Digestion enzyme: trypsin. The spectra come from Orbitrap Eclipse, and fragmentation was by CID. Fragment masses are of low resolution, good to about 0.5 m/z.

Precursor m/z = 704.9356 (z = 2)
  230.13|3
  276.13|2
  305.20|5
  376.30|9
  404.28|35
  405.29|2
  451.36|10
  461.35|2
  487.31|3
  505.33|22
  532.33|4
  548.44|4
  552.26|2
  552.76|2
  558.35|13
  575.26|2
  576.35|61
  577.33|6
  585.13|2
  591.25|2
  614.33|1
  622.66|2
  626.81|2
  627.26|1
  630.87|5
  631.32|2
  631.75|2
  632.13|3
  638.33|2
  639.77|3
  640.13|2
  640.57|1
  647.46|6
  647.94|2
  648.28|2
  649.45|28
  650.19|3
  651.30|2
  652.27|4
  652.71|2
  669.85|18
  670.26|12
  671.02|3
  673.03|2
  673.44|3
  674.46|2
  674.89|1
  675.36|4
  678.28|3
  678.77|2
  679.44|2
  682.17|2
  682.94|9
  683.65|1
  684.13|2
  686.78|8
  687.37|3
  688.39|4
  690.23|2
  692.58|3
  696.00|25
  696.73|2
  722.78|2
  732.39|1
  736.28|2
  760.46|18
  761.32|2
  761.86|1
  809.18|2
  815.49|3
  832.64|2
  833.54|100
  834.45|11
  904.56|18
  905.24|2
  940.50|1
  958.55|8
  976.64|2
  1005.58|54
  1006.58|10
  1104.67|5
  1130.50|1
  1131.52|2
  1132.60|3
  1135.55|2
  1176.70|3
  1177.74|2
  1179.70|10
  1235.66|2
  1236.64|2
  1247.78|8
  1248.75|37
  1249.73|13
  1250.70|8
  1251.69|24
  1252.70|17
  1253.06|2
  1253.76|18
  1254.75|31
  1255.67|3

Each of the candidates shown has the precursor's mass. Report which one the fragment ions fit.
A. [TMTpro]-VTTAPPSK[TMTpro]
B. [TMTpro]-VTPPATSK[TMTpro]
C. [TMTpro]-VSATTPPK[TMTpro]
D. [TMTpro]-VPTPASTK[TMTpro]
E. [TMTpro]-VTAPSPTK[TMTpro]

E fits best. Matched b and y fragment ions: 7 for A, 7 for B, 5 for C, 6 for D and 13 for E.

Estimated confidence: near certain
Peak identities: 376.30 a1, 404.28 b1, 405.29 b1 iso1, 451.36 y1, 487.31 b2-18, 505.33 b2, 548.44 a3, 552.26 y2, 558.35 b3-18, 576.35 b3, 577.33 b3 iso1, 631.32 y3-18, 649.45 y3, 673.44 b4, 696.00 parent-18^2, 760.46 b5, 761.32 b5 iso1, 815.49 y5-18, 833.54 y5, 834.45 y5 iso1, 904.56 y6, 958.55 b7, 1005.58 y7, 1006.58 y7 iso1